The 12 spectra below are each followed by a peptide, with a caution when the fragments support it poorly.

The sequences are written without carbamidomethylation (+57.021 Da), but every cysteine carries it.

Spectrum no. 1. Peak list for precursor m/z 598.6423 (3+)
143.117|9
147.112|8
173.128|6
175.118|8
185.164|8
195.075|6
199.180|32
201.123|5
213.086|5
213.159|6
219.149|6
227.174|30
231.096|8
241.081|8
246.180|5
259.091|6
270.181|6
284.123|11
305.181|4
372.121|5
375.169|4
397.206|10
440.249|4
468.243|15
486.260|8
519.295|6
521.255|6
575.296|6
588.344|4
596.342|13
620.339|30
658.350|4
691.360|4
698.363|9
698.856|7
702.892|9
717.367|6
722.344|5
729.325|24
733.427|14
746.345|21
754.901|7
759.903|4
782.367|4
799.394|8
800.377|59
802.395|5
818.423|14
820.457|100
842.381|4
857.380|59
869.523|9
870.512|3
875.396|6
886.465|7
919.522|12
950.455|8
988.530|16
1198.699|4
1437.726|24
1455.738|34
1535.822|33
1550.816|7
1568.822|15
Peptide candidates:
#1 EEMTK(+14.02)NQVSLTCLVK | very likely
Ions assigned:
mz,ion
147.112,y1+
173.128,int SL-CO
185.164,int LV-CO
201.123,int SL
213.159,int LV
231.096,a2+
241.081,b2-H2O+
246.180,y2+
259.091,b2+
372.121,b3-H2O+
375.169,int LTC
519.295,y4+
620.339,y5+
702.892,y12++
729.325,b6-H2O+
733.427,y6+
759.903,y13-NH3++
820.457,y7+
857.380,b7-H2O+
875.396,b7+
919.522,y8+
1535.822,y13+

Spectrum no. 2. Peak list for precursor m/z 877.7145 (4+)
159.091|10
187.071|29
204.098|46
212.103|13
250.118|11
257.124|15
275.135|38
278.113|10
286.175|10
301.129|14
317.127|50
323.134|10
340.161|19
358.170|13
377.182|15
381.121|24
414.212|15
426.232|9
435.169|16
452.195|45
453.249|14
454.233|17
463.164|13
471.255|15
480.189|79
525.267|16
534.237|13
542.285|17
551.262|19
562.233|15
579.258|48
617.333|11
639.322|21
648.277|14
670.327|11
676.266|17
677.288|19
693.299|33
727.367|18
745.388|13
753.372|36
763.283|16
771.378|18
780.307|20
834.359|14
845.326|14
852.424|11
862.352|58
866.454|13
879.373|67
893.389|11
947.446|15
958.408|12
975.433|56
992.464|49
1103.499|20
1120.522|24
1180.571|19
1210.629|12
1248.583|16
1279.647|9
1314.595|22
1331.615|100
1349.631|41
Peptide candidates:
#1 VASEEEEVPLVVYLKEN(+0.98)AALLTANGLHLSQNR | toss-up
#2 VASEEEEVPLVVYLKENAALLTAN(+0.98)GLHLSQNR | long shot
Ions assigned, assuming the first:
mz,ion
454.233,y8-NH3++
617.333,y5+
1210.629,y11+

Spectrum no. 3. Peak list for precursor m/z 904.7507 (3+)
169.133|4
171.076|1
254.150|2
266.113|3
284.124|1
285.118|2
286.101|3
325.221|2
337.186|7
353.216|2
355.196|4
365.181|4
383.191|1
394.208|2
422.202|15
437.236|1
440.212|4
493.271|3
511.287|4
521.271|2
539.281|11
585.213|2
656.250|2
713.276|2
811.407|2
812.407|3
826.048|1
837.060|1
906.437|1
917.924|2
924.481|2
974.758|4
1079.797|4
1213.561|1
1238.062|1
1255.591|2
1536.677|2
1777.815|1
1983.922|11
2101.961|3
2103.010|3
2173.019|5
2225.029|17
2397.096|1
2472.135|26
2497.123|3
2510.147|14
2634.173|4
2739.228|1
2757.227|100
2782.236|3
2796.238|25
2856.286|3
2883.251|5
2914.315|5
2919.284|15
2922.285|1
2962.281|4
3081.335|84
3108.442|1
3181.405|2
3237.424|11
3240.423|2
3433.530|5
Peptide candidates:
#1 GPEGAMGLP(+15.99)GMRGPSGPGCKGEPGLDGR with an M+2 precursor | long shot
#2 GPEGAMGLPGMRGPSGP(+15.99)GCKGEPGLDGR with an M+2 precursor | long shot
#3 GPEGAMGLPGMRGPSGPGCKGEP(+15.99)GLDGR with an M+2 precursor | long shot
#4 MASCRDEKTQM(+15.99)IYQQHQSWLR | long shot
Ions assigned, assuming the first:
mz,ion
266.113,b3-H2O+
284.124,b3+

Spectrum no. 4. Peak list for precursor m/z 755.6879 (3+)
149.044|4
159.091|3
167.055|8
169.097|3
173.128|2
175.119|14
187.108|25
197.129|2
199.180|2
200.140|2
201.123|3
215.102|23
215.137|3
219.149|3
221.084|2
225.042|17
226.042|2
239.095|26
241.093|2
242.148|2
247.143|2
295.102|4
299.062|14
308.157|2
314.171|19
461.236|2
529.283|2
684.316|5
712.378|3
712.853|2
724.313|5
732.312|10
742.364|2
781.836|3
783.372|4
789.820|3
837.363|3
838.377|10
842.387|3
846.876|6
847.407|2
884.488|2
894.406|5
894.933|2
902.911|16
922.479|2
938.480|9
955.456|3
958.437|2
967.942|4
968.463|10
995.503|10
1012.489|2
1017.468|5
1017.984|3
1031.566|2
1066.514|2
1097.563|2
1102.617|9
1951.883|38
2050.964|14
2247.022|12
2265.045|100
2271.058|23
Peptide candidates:
#1 DVVFLIDGSQSAGPEFQYVR and a calcium ion in place of two protons (+37.947 Da), position not fixed by the fragments | toss-up
Ions assigned:
mz,ion
175.119,y1+
187.108,a2+
215.102,b2+
314.171,b3+
461.236,b4+
712.378,y5+
789.820,y14++
837.363,y15-H2O++
894.406,y16-NH3++
902.911,y16++
938.480,y7+
967.942,y17-NH3++
995.503,y8+
1017.468,y18-NH3++
1066.514,y9+
1951.883,y17+
2050.964,y18+
2265.045,precursor+

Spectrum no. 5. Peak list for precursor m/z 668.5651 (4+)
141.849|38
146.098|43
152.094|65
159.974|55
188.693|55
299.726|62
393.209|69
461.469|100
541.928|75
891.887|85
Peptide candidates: no peptide assigned

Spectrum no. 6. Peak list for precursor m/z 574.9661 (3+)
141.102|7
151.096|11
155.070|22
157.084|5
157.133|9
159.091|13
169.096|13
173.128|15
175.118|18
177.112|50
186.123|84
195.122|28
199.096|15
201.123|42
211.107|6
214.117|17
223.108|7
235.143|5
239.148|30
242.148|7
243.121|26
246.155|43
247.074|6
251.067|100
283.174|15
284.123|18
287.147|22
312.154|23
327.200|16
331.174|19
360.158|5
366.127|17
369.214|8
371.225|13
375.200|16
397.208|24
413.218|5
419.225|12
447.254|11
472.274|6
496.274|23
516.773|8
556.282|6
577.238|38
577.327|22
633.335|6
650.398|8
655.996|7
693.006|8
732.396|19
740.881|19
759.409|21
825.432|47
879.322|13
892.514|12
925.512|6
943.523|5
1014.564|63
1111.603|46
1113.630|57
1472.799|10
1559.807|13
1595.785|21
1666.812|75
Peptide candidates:
#1 YSDMIVAAIQAEK(+14.02)NR | likely
#2 YSDMIVAAIQAE(+14.02)KNR | long shot
Taxon: Homo sapiens
Ions assigned, assuming the first:
mz,ion
175.118,y1+
223.108,a2+
366.127,b3+
472.274,y8++
759.409,y6+
925.512,y8-H2O+
943.523,y8+
1014.564,y9+
1113.630,y10+
1472.799,y13+
1559.807,y14+

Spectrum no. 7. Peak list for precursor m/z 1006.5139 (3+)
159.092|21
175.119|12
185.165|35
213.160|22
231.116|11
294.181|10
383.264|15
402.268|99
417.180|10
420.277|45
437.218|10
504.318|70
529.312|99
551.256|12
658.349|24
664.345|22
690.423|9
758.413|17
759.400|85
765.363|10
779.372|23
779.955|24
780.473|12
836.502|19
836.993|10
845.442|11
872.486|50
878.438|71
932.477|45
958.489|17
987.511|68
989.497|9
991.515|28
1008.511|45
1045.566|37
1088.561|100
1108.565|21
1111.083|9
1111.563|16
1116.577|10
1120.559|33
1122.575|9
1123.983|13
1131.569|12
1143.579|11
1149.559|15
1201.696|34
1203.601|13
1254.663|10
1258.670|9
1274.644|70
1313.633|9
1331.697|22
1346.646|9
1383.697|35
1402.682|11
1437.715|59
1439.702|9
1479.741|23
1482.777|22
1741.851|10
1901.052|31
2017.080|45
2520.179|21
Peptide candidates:
#1 VIIGLAFDCVDKM(+15.99)VYWTDITEPSIGR with an M+3 precursor | very likely
Taxon: Homo sapiens
Ions assigned:
mz,ion
159.092,imm. W
175.119,y1+
185.165,a2+
213.160,b2+
383.264,b4+
529.312,y5+
658.349,y6+
759.400,y7+
872.486,y8+
987.511,y9+
989.497,b9+
1088.561,b10+
1203.601,b11+
1274.644,y11+
1331.697,b12+
1383.697,b24-NH3++
1437.715,y12+

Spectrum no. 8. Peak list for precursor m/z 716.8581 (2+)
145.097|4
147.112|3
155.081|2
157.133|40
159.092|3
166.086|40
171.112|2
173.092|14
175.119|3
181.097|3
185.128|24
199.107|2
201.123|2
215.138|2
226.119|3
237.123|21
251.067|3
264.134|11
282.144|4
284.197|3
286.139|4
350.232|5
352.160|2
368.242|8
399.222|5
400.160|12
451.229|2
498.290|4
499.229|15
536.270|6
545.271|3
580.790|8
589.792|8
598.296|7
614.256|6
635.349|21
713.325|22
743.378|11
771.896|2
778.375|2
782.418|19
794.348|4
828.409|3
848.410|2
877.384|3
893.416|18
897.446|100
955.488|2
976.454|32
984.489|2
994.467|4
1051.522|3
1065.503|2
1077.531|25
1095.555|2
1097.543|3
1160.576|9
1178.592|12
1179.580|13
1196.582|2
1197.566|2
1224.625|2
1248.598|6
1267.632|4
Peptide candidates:
#1 AIVDVHFDPTTAF | near certain
Taxon: Homo sapiens
Ions assigned:
mz,ion
145.097,int TA-CO
155.081,int TA-H2O
157.133,a2+
166.086,y1+
171.112,int PT-CO
173.092,int TA
181.097,int PT-H2O
185.128,b2+
199.107,int PT
237.123,y2+
284.197,b3+
352.160,int DVH
399.222,b4+
400.160,int HFD
451.229,int VDVH
498.290,b5+
499.229,int DVHF
536.270,y5+
589.792,b11-H2O++
635.349,b6+
782.418,b7+
897.446,b8+
1077.531,b10-H2O+
1095.555,b10+
1178.592,b11-H2O+
1196.582,b11+
1248.598,y11+
1267.632,b12+

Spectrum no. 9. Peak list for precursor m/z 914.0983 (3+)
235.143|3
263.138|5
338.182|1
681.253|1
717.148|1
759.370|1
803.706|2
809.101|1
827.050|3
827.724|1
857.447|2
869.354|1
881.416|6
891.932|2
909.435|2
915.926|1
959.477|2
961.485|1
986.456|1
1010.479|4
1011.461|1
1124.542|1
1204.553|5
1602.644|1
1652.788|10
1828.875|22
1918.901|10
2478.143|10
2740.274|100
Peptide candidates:
#1 VYACEVTHQGLSSPVTK(+14.02)SFNRGEC | toss-up
Ions assigned:
mz,ion
235.143,a2+
263.138,b2+
869.354,y7+
1011.461,y8+
1652.788,y15+
2478.143,y22+
2740.274,precursor+

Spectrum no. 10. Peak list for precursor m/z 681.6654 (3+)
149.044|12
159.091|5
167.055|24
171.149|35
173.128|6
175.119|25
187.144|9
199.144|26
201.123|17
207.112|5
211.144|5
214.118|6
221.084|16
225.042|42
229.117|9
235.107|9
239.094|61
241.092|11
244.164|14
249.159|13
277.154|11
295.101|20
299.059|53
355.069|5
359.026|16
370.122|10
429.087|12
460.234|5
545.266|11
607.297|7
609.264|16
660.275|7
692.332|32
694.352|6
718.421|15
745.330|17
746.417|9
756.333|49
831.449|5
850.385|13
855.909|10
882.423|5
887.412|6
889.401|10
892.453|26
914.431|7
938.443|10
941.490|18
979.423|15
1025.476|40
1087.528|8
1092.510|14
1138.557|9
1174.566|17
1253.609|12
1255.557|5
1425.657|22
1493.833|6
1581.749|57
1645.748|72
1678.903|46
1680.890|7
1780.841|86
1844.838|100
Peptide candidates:
#1 VVAQGVGIPEDSIFTM(+15.99)ADR with a sodium ion in place of a proton (+21.982 Da); the site is not settled | very likely
Taxon: Homo sapiens
Ions assigned:
mz,ion
171.149,a2+
175.119,y1+
199.144,b2+
214.118,int GVG
545.266,y5-CH4SO+
609.264,y5+
660.275,y11++
692.332,y6-CH4SO+
745.330,y13++
756.333,y6+
887.412,y16++
892.453,y8-CH4SO+
938.443,y8-H2O+
1087.528,b11+
1174.566,b12+
1255.557,y11-CH4SO+
1425.657,y13-CH4SO+
1581.749,y15-CH4SO+
1645.748,y15+
1780.841,y17-CH4SO+
1844.838,y17+

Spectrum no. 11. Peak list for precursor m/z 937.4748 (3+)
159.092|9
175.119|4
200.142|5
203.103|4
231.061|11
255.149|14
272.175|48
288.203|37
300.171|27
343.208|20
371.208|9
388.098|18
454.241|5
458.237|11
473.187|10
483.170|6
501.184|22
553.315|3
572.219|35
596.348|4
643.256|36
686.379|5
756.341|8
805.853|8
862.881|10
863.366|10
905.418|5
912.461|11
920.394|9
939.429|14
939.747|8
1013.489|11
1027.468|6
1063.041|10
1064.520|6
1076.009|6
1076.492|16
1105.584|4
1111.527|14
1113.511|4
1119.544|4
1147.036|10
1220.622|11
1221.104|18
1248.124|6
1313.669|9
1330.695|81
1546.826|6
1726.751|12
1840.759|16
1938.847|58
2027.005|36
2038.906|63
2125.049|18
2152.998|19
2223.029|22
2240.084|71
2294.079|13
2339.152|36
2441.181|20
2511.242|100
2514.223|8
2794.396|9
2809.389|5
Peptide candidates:
#1 WLATVDVSDMFSKP(+15.99)QSETLKAGDLR | very likely
Taxon: Homo sapiens
Ions assigned:
mz,ion
159.092,imm. W
175.119,y1+
272.175,a2+
288.203,y2+
300.171,b2+
343.208,a3+
371.208,b3+
454.241,b4-H2O+
553.315,b5-H2O+
912.461,y16++
1013.489,y18++
1063.041,y19++
1111.527,y20-H2O++
1313.669,y12-NH3+
1330.695,y12+
2125.049,y19+
2240.084,y20+
2339.152,y21+
2511.242,y23+

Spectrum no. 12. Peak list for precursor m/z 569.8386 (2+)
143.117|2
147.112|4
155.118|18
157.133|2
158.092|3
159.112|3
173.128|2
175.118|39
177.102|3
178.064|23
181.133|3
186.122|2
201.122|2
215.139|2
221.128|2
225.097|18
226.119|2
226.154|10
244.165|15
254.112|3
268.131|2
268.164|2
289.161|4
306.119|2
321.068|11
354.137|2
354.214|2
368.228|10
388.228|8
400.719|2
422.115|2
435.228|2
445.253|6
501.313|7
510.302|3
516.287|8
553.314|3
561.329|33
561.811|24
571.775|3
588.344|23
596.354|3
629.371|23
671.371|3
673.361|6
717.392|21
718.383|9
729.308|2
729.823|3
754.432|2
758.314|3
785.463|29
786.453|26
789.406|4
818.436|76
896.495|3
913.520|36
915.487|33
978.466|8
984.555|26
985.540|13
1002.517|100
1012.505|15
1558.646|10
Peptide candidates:
#1 (+26.02)-KAQGVLAAQAR | very likely
Taxon: Homo sapiens
Ions assigned:
mz,ion
155.118,b1+
158.092,y1-NH3+
175.118,y1+
226.154,b2+
354.214,b3+
445.253,y4+
510.302,b5+
516.287,y5+
561.329,precursor-NH3++
629.371,y6+
785.463,y8+
896.495,y9-NH3+
913.520,y9+
984.555,y10+

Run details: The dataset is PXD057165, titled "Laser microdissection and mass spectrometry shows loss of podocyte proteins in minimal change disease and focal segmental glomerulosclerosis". Organism: Homo sapiens. Protease for the digest: trypsin. For these measurements the instrument was Q Exactive.